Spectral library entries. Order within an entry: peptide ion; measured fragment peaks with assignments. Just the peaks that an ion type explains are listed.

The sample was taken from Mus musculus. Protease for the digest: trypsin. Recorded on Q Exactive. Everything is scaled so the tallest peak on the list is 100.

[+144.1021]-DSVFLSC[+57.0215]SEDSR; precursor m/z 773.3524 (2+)
120.081   7 imm F
133.043   4 imm C(cam)
145.108   10 cleaved tag
158.092   8 y1-NH3
175.119   24 y1
232.140   2 a1
233.164   4 int. FL-CO
244.140   3 y2-H2O
245.124   8 y2-NH3
248.070   7 int. SC[+57.0215]
260.136   33 b1
261.159   2 int. FL
262.151   100 y2
319.173   9 a2
329.157   7 b2-H2O
332.109   4 int. SED
347.168   39 b2
360.151   3 y3-NH3
377.177   8 y3
418.242   35 a3
428.226   16 b3-H2O
446.236   46 b3
492.140   3 int. C[+57.0215]SED
565.310   12 a4
593.252   5 y5
593.304   25 b4
706.390   5 b5
753.283   7 y6
822.305   3 y7-H2O
823.293   3 y7-NH3
840.315   28 y7
953.398   20 y8
1082.461   3 y9-H2O
1100.467   28 y9
1199.532   6 y10
1286.567   14 y11
Reliability: 99%

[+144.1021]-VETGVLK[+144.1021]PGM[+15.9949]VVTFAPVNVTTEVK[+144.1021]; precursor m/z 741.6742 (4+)
120.081   44 imm F
145.108   20 cleaved tag
274.187   11 y1-NH3
291.215   100 y1
311.171   25 int. PVN
390.283   57 y2
501.316   9 y3-H2O
508.324   30 b7^2
519.330   12 y3
531.291   11 b4
620.374   26 y4
630.358   15 b5
658.879   25 b10^2
708.413   27 b11^2
721.423   35 y5
743.445   9 b6
757.947   24 b12^2
799.466   35 b13-H2O^2
808.471   16 b13^2
917.522   12 b15^2
934.533   11 y7
1015.641   19 b7
Reliability: 98%

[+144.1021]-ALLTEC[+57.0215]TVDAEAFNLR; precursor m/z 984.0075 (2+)
120.081   14 imm F
133.043   10 imm C(cam)
145.109   73 cleaved tag
175.119   53 y1
188.151   34 a1
216.146   69 b1
286.140   11 int. VDA
301.233   10 a2
329.230   77 b2
385.219   10 y3-NH3
414.320   15 a3
442.313   25 b3
525.352   22 b4-H2O
620.353   100 y5
820.432   60 y7
935.454   15 y8
1034.522   15 y9
1295.609   13 y11
1424.663   14 y12
Reliability: 98%

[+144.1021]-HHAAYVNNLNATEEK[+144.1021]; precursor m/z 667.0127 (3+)
110.071   14 imm H
136.076   47 imm Y
145.109   46 cleaved tag
158.092   8 int. NA-CO
186.087   8 int. NA
200.139   9 int. NL-CO
209.103   9 int. HA
214.119   7 int. VN
228.134   9 int. NL
229.093   20 int. NN
245.636   32 b3^2
281.154   68 b4^2
282.168   24 b1
291.214   99 y1
342.177   8 int. NNL
362.686   65 b5^2
402.246   33 y2-H2O
412.219   20 b6^2
419.227   37 b2
420.257   67 y2
443.204   9 int. HAAY
469.241   38 b7^2
490.264   46 b3
517.750   12 b8-NH3^2
526.264   25 b8^2
531.289   30 y3-H2O
549.300   39 y3
561.301   100 b4
650.346   69 y4
696.370   19 a5
703.374   9 y5-H2O
721.384   45 y5
724.365   74 b5
818.400   16 y6-NH3
823.433   21 b6
835.428   53 y6
937.477   16 b7
948.512   10 y7
Reliability: 99%

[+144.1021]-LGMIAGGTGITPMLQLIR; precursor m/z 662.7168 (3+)
145.109   29 cleaved tag
175.119   41 y1
258.194   7 b1
401.288   16 y3
435.766   9 y7^2
446.256   35 b3
529.346   9 y4
531.342   9 a4
559.339   41 b4
630.375   24 b5
642.428   16 y5
744.421   15 b7
773.471   23 y6
870.524   100 y7
902.490   25 b9
971.571   17 y8
Reliability: 99%